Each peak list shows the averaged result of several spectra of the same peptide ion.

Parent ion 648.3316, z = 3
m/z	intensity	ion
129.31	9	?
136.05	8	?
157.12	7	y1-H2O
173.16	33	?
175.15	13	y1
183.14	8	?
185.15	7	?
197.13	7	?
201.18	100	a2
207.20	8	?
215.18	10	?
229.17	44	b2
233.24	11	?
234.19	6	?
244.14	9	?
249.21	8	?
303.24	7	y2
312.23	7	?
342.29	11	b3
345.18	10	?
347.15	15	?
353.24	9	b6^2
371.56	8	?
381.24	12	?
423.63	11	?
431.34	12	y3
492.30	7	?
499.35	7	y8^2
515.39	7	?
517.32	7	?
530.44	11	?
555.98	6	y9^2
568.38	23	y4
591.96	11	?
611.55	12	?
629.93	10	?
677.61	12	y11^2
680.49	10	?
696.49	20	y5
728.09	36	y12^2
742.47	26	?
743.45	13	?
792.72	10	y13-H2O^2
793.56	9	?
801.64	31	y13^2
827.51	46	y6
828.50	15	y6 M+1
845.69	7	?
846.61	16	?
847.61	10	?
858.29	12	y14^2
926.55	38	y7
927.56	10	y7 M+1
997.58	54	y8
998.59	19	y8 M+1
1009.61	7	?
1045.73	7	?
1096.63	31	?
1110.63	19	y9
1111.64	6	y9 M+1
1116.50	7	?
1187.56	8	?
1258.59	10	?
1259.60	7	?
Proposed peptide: DLLFTDQLAVMQHQQR (99%)
Elemental formula: C84H135N25O26S | Share of listed intensity explained: 58%

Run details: The analysed material came from Zea mays. The peptide ions were fragmented by HCD. Expect fragment mass errors of up to 0.5 m/z.